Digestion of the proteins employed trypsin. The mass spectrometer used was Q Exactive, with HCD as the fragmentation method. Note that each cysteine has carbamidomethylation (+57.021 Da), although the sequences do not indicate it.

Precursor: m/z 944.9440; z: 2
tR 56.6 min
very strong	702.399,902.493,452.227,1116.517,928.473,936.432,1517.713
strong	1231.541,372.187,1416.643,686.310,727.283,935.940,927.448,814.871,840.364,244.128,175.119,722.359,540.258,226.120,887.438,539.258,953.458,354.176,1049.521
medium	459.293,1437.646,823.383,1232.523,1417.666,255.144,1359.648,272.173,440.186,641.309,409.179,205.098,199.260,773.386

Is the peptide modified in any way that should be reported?
Modifications to report: none.

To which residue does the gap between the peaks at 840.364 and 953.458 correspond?
The peaks are 113.094 apart, matching leucine or isoleucine (L/I) with residue mass 113.084.

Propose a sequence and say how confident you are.
DKQTGKDYLLCDYNR [0.99]

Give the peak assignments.
175.119 y1; 226.120 b2-H2O; 244.128 b2; 354.176 b3-H2O; 372.187 b3; 452.227 y3; 727.283 y5; 773.386 b7; 814.871 y13-NH3++; 823.383 y13++; 840.364 y6; 887.438 y14++; 935.940 parent-H2O++; 936.432 b8; 953.458 y7; 1049.521 b9; 1116.517 y8; 1231.541 y9; 1359.648 y10; 1416.643 y11; 1437.646 b12; 1517.713 y12

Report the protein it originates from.
F-actin-capping protein subunit beta (capZ beta, I2G9C9), residues 52 to 66 (not unique: other genes encoding it, 2).